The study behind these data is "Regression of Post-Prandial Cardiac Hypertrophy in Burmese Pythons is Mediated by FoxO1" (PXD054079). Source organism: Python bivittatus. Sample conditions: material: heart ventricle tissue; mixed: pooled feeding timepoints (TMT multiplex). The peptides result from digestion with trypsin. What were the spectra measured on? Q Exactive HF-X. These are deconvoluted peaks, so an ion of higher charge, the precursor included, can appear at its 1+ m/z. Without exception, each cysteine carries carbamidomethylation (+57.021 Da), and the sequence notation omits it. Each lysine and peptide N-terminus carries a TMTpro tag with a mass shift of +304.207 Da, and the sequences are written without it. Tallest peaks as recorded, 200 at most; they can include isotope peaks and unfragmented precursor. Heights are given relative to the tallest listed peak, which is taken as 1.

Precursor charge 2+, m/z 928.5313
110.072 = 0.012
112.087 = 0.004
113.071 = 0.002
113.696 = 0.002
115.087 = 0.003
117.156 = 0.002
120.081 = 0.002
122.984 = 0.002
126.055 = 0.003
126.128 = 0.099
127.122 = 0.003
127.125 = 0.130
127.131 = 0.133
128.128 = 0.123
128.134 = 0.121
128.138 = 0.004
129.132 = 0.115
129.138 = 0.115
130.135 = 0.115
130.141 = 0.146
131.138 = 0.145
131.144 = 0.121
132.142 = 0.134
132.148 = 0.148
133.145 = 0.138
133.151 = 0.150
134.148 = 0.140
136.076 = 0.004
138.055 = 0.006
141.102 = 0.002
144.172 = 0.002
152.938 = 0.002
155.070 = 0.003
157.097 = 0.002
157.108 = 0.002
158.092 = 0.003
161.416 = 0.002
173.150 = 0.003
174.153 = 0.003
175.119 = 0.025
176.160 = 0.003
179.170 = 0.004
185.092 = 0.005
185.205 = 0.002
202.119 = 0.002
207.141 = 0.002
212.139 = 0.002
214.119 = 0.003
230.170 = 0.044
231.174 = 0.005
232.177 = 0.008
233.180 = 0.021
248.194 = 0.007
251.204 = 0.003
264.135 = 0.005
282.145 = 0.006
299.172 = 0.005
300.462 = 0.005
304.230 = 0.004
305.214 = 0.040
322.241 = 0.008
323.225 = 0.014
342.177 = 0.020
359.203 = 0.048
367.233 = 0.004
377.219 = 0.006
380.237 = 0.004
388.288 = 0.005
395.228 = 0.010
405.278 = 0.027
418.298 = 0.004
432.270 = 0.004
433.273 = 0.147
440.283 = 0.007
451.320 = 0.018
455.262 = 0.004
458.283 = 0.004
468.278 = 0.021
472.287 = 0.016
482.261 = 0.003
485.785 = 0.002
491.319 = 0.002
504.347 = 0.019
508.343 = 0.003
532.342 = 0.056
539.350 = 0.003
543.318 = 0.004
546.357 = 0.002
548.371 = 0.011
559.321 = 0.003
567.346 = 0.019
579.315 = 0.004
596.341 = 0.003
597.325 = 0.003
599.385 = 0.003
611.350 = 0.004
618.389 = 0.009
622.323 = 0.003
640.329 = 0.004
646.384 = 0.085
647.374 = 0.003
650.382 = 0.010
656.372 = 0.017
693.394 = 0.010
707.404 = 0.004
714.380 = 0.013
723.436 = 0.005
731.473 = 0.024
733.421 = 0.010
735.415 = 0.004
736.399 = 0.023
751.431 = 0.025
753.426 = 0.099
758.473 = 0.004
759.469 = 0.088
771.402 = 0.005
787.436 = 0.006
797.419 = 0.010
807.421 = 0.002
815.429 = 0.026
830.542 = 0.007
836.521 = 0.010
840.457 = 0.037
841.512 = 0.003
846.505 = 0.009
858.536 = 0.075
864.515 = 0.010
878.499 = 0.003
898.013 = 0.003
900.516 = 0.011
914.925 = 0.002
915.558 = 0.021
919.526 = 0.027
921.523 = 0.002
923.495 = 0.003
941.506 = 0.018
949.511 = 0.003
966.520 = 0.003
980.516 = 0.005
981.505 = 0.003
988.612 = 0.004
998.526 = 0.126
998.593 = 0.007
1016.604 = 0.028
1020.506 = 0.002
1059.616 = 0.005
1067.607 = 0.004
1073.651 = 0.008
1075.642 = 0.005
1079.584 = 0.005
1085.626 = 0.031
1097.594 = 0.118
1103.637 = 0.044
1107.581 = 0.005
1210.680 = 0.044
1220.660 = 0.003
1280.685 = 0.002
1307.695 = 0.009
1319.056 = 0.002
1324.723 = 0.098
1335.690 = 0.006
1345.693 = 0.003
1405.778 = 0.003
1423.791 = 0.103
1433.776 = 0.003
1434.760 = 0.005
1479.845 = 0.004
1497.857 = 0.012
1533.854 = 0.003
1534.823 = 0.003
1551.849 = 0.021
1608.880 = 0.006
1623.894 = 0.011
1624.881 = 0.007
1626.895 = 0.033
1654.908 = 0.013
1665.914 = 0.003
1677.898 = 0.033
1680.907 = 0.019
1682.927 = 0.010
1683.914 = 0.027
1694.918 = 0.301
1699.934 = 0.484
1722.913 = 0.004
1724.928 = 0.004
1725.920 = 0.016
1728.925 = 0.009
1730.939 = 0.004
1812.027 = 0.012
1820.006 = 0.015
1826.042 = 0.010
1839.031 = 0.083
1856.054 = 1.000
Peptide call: QVNIVGTSPPSLPSR
Reliability: 99%
Mods: only the fixed ones | Formula: C75[13C]7H139N21[15N]2O25 | Error: -0.4 ppm | Bond coverage: 13 of 14 | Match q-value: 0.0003 | From protein: Protein sidekick-2 isoform X1 (SDK2, A0A9F5MUD4) | Protein positions: 999-1013 | Neutral mass: 1855.048 Da | Order taken from the database: P13-S14
Peak annotations:
prec+: 1856.05
tag reporter: 133.15
tag reporter: 132.15
b1+: 433.27
tag reporter: 130.14
tag reporter: 131.14
tag reporter: 134.15
tag reporter: 133.15
tag reporter: 132.14
tag reporter: 127.13
tag reporter: 127.13
y10+: 998.53
tag reporter: 128.13
tag reporter: 128.13
tag reporter: 131.14
y11+: 1097.59
tag reporter: 130.14
tag reporter: 129.13
tag reporter: 129.14
y14+: 1423.79
tag reporter: 126.13
y7+: 753.43
y13+: 1324.72
b4+: 759.47
b3+: 646.38
b5+: 858.54
b2+: 532.34
y3+: 359.20
y12+: 1210.68
b8+: 1103.64
intact tag: 305.21
y8+: 840.46
b8-H2O+: 1085.63
b7+: 1016.60
a1+: 405.28
prec-H2O++: 919.53
y1+: 175.12
a4+: 731.47
y7-NH3+: 736.40
b6+: 915.56
y3-NH3+: 342.18
a2+: 504.35
y9+: 941.51
y6+: 656.37
y4+: 472.29
b12+: 1497.86
internal PPSL: 395.23
a3+: 618.39
y13-NH3+: 1307.70
b7-H2O+: 998.59
a5+: 830.54
internal SPP: 282.15
y7++: 377.22
internal SPP-H2O: 264.14
a8+: 1075.64
y10-H2O+: 980.52
y11-H2O+: 1079.58
a7+: 988.61
y7-H2O+: 735.42
y4-NH3+: 455.26
tag reporter: 128.14
internal PPSLPS: 579.32
b12-H2O+: 1479.85
imm(R-NH3): 112.09
y9-H2O+: 923.50
tag reporter: 127.12
y14-H2O+: 1405.78
y12-NH3++: 597.33
y1-NH3+: 158.09
internal PSLPS: 482.26
b5-NH3+: 841.51
y5+: 559.32
y10-NH3+: 981.51
y1-H2O+: 157.11